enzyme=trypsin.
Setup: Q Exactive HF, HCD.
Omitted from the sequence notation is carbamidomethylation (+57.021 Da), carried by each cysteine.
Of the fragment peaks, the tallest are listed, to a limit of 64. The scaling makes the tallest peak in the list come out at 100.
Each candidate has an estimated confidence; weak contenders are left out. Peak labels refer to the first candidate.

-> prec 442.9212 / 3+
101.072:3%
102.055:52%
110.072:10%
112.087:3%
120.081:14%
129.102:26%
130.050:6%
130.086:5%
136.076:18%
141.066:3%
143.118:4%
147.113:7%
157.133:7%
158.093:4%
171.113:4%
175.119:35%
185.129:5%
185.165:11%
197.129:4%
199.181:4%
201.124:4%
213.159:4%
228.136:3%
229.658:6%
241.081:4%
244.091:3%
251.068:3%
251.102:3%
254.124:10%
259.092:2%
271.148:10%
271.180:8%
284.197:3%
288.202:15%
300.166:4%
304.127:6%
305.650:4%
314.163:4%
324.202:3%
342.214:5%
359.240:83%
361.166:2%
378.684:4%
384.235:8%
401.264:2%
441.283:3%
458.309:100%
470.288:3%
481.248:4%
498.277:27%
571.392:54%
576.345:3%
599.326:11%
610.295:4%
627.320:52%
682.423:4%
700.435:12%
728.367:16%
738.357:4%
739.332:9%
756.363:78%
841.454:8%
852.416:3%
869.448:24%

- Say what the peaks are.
  y1: 175.119
y2: 288.202
y3: 359.240
y4: 458.309
y4(2+): 229.658
y5: 571.392
y6: 700.435
b2: 271.148
b3: 384.235
b4: 498.277
b5: 627.320
b5(2+): 314.163
b6: 756.363
b6(2+): 378.684
b7: 869.448
y1-NH3: 158.093
y3-NH3: 342.214
y4-NH3: 441.283
y6-H2O: 682.423
b2-NH3: 254.124
b4-NH3: 481.248
b5-NH3: 610.295
b5-NH3(2+): 305.650
b6-H2O: 738.357
b6-NH3: 739.332
b7-NH3: 852.416
a5: 599.326
a6: 728.367
a7: 841.454
int(VA-CO): 143.118
int(AI-CO): 157.133
int(VA): 171.113
int(AI): 185.129
int(LV-CO): 185.165
int(LV): 213.159
int(LN): 228.136
int(EE-H2O): 241.081
int(NE): 244.091
int(EE): 259.092
int(LVA): 284.197
immonium E: 102.055
immonium R-NH3: 112.087

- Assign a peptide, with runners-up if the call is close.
  NRLNEELVAIR
Probability: 99%

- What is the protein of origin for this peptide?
  Uncharacterized protein (pdam_00001018, A0A3M6T619, Pocillopora damicornis), residues 106 to 116.

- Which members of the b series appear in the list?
  b2, b3, b4, b5, b6 and b7.

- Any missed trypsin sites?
  1, C-terminal to R2.

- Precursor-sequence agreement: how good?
  Calc. m/z 442.9211, error +0.2 ppm.